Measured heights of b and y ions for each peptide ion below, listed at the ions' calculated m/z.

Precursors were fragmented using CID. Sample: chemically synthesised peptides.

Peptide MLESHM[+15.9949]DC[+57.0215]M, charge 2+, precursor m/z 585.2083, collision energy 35
245.1318 33 b2
310.0890 15 y2
373.1540 3 b6²⁺
374.1744 19 b3
398.6248 1 y6²⁺
425.1159 6 y3
430.6675 4 b7²⁺
461.2065 5 b4
463.1461 8 y7²⁺
510.6828 100 b8²⁺
519.6881 18 y8²⁺
572.1513 8 y4
598.2654 5 b5
709.2102 10 y5
745.3008 2 b6
796.2422 39 y6
860.3277 31 b7
925.2849 76 y7
1020.3583 36 b8
1038.3689 12 y8

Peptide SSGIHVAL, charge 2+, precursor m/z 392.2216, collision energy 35
132.1019 17 y1
175.0713 32 b2
203.1390 7 y2
232.0928 2 b3
291.1557 2 b6²⁺
302.2074 5 y3
305.1896 9 y6²⁺
326.6743 15 b7²⁺
345.1768 6 b4
348.7056 13 y7²⁺
439.2664 11 y4
482.2358 8 b5
552.3504 7 y5
581.3042 10 b6
609.3719 100 y6
652.3413 60 b7
696.4039 6 y7

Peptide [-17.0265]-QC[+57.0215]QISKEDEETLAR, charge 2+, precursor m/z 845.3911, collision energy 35
246.1561 1 y2
272.0699 11 b2
359.2401 2 y3
400.1285 56 b3
460.2878 16 y4
513.2126 11 b4
545.7724 6 y9²⁺
589.3304 26 y5
600.2446 13 b5
645.8304 8 y11²⁺
709.8597 6 y12²⁺
718.3730 47 y6
722.8167 1 b12²⁺
728.3396 1 b6
789.8751 2 y13²⁺
833.4000 40 y7
857.3822 6 b7
962.4425 76 y8
972.4091 25 b8
1090.5375 44 y9
1101.4517 6 b9
1177.5696 100 y10
1230.4943 4 b10
1290.6536 9 y11
1331.5420 1 b11
1444.6261 2 b12
1515.6632 1 b13

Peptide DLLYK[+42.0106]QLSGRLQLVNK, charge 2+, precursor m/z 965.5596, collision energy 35
342.2024 10 b3
360.2242 10 y3
464.2903 1 y8²⁺
473.3082 17 y4
505.2657 8 b4
530.7873 3 b9²⁺
601.3668 8 y5
608.8379 30 b10²⁺
665.3799 11 b11²⁺
675.3712 16 b5
713.4304 18 y12²⁺
714.4509 12 y6
729.4092 24 b12²⁺
785.9512 50 b13²⁺
794.9621 34 y13²⁺
803.4298 16 b6
835.4854 11 b14²⁺
851.5042 26 y14²⁺
870.5519 11 y7
892.5069 6 b15²⁺
908.0462 62 y15²⁺
916.5139 25 b7
927.5734 45 y8
1003.5459 13 b8
1014.6055 48 y9
1060.5674 2 b9
1127.6896 33 y10
1216.6685 41 b10
1255.7480 35 y11
1329.7526 44 b11
1425.8536 21 y12
1457.8110 53 b12
1570.8951 59 b13
1588.9170 9 y13
1669.9636 100 b14
1702.0010 1 y14
1784.0065 8 b15

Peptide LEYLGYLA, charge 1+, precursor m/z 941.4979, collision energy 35
406.1973 5 b3
519.2813 4 b4
536.3079 7 y5
576.3028 7 b5
699.3712 12 y6
739.3661 75 b6
852.4502 100 b7

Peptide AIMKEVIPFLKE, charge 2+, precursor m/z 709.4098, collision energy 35
276.1554 12 y2
316.1689 2 b3
389.2395 11 y3
441.7595 3 b8²⁺
444.2639 2 b4
515.2937 1 b9²⁺
536.3079 4 y4
551.8290 12 y9²⁺
571.8358 2 b10²⁺
573.3065 22 b5
617.3492 33 y10²⁺
633.3607 100 y5
635.8832 5 b11²⁺
672.3749 27 b6
673.8912 18 y11²⁺
746.4447 20 y6
785.4590 83 b7
845.5131 23 y7
882.5117 3 b8
974.5557 29 y8
1029.5802 24 b9
1102.6506 10 y9
1142.6642 52 b10
1233.6912 8 y10

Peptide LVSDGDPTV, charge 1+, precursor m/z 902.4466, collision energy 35
300.1918 2 b3
316.1867 33 y3
415.2187 4 b4
431.2137 4 y4
472.2402 3 b5
488.2351 9 y5
587.2672 100 b6
603.2620 9 y6
684.3199 3 b7
690.2941 69 y7
785.3676 49 b8
789.3625 1 y8

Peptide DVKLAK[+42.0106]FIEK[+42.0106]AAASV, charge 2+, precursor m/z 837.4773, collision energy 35
276.1554 2 y3
343.1976 2 b3
347.1925 2 y4
415.7346 1 y8²⁺
418.2296 5 y5
588.3351 8 y6
628.8661 5 b10²⁺
664.3846 20 b11²⁺
697.4243 40 b6
699.9032 54 b12²⁺
717.3777 32 y7
730.4296 2 y13²⁺
735.4218 86 b13²⁺
778.9377 100 b14²⁺
830.4618 2 y8
844.4927 21 b7
957.5768 44 b8
977.5302 21 y9
1086.6194 15 b9
1147.6357 1 y10
1256.7249 22 b10
1327.7620 21 b11
1331.7570 4 y12
1398.7991 15 b12
1469.8362 4 b13

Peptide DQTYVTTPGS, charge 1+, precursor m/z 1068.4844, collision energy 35
361.1718 3 y4
462.2195 3 y5
508.2038 5 b4
561.2878 7 y6
607.2722 17 b5
708.3199 8 b6
724.3512 3 y7
809.3676 100 b7
906.4203 1 b8
953.4575 3 y9
963.4418 7 b9

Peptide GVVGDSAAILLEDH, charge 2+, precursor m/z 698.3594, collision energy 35
256.1656 6 b3
271.1037 7 y2
313.1870 3 b4
400.1463 29 y3
428.2140 8 b5
513.2303 67 y4
515.2460 10 b6
586.2831 22 b7
620.3144 100 y12²⁺
626.3144 81 y5
657.3203 21 b8
739.3985 42 y6
770.4043 53 b9
810.4356 50 y7
881.4727 23 y8
883.4883 53 b10
968.5048 23 y9
996.5724 35 b11
1083.5317 15 y10
1125.6150 7 b12
1140.5531 45 y11
1239.6216 8 y12
1240.6420 4 b13

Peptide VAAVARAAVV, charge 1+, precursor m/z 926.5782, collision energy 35
341.2183 3 b4
412.2554 5 b5
515.3300 3 y5
568.3566 29 b6
639.3937 5 b7
685.4355 2 y7
710.4308 12 b8
756.4727 3 y8
809.4992 60 b9
827.5098 100 y9

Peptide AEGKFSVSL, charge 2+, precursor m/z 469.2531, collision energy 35
201.0870 36 b2
219.1339 33 y2
258.1085 1 b3
318.2024 2 y3
386.2034 6 b4
403.7058 15 b8²⁺
405.2344 2 y4
433.7346 5 y8²⁺
533.2719 2 b5
552.3028 6 y5
620.3038 5 b6
680.3978 2 y6
719.3723 50 b7
737.4192 100 y7
806.4043 23 b8

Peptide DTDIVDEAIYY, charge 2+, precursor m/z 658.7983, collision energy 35
217.0819 4 b2
332.1089 7 b3
345.1445 75 y2
445.1929 30 b4
458.2286 13 y3
529.2657 25 y4
544.2613 62 b5
773.3352 61 y6
788.3309 26 b7
859.3680 23 b8
872.4036 19 y7
972.4520 100 b9
1100.5146 1 y9
1135.5154 62 b10